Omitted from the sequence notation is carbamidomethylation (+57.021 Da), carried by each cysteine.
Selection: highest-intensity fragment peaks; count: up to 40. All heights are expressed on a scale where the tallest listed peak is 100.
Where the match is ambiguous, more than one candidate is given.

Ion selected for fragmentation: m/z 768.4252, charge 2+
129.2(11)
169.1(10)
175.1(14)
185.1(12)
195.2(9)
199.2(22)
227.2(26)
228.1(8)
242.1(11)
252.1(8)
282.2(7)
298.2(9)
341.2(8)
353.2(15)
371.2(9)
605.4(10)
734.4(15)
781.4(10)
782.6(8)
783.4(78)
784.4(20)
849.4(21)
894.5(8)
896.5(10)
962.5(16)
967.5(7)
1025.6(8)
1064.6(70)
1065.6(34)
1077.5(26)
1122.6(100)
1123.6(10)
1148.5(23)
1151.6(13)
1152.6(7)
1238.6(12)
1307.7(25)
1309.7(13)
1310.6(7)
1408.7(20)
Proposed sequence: LLASSPALPSSGAQAR[+10.0083]
Probability: 0.99
Runners-up: -
Formula: C59[13C]6H112N16[15N]4O22 | Theoretical neutral mass: 1534.8343 Da | Precursor error: +1.0 ppm | Bonds covered: 8 of 15 | From protein: G2 and S phase-expressed protein 1 (GTSE1, Q9NYZ3) | Position in protein: 183-198 | Measured neutral mass: 1534.836 Da | Residues the ladder does not order: P9-A15
Fragment annotation:
185.1  y1
783.4  y8
896.5  y9
967.5  y10
1064.6  y11
1151.6  y12
1238.6  y13
1309.7  y14
227.2  b2
298.2  b3
199.2  a2
784.4  y8 isotope
1065.6  y11 isotope
1310.6  y14 isotope

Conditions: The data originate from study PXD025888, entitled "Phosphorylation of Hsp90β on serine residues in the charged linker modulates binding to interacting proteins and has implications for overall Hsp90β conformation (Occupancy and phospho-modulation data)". Source species: Homo sapiens. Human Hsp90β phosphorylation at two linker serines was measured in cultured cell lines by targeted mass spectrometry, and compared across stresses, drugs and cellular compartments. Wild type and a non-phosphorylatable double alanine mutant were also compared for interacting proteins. Tandem mass spectra were obtained on Orbitrap Fusion. Expect fragment mass errors of up to 0.5 m/z.